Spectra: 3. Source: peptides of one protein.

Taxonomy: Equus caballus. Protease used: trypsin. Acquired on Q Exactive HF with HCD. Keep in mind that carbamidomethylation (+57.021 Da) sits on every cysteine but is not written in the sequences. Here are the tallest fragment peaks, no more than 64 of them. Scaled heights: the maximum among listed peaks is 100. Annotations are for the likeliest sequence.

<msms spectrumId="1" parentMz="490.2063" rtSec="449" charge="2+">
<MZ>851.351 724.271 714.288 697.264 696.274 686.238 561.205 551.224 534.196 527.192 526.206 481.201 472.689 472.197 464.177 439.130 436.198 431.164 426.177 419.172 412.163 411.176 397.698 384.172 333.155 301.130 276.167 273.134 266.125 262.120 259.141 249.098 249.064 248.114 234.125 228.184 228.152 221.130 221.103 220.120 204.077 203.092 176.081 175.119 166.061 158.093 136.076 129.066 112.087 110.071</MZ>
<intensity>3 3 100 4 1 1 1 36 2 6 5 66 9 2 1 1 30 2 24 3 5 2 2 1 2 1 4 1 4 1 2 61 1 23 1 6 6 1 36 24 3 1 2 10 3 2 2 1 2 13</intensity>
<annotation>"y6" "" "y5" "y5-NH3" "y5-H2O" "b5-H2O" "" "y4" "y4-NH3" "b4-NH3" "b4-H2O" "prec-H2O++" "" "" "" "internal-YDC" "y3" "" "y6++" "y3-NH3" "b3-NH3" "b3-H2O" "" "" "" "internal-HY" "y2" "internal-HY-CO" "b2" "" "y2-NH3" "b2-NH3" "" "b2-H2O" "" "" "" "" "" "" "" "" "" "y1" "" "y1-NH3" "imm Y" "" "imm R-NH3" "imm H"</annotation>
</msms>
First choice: QHYDCTR
Posterior probability: 0.99
Alternative assignments: n/a

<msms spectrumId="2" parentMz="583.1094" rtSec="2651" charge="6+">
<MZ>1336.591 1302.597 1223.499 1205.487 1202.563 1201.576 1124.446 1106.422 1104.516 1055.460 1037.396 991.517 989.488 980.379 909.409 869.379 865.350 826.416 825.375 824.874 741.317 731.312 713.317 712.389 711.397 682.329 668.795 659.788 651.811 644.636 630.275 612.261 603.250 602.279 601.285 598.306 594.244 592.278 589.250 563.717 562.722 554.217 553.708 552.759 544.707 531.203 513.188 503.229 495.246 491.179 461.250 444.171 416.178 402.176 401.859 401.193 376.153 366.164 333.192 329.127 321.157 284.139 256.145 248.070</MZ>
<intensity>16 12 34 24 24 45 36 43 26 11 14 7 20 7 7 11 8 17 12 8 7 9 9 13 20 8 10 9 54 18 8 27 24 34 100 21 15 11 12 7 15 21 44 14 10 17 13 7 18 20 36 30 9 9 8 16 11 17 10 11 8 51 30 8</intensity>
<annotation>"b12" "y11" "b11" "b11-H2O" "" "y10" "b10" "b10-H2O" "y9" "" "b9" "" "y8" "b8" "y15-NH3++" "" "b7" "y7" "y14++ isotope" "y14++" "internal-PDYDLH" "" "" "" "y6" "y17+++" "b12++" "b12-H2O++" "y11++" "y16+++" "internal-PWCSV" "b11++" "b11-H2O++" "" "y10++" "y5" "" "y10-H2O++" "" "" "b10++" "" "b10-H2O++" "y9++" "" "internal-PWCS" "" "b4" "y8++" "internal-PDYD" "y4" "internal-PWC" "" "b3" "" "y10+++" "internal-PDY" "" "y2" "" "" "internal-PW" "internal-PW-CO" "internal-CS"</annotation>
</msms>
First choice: TYHTCTTDGSVLLIPWCSVTPDYDLHGAWK
Posterior probability: 0.99
Alternative assignments: n/a

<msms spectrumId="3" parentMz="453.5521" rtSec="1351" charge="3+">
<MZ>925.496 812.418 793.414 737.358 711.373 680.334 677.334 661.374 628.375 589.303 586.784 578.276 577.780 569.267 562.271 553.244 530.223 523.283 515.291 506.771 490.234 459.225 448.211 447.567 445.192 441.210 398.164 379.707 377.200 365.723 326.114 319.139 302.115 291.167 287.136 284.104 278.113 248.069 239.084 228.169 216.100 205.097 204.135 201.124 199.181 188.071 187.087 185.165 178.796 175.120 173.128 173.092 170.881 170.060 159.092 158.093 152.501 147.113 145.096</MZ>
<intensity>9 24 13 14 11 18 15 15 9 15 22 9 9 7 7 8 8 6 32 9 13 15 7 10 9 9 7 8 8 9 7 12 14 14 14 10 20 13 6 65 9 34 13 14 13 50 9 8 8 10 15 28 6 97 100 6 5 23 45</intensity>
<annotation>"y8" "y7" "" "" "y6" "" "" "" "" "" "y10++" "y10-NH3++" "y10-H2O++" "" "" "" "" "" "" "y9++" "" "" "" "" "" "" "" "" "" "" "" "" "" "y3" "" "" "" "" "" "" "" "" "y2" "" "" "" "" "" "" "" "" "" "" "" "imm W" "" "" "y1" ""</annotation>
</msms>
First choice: WCSLTEKYSGK
Posterior probability: 0.99
Alternative assignments: n/a

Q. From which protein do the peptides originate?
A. Fibronectin type-II domain-containing protein (LOC100070087, A0A3Q2HNU3).

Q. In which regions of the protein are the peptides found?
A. QHYDCTR (54-60), WCSLTEKYSGK (67-77), TYHTCTTDGSVLLIPWCSVTPDYDLHGAWK (99-128).

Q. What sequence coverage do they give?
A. The sequence coverage is 48 of 131 residues, equal to 37%.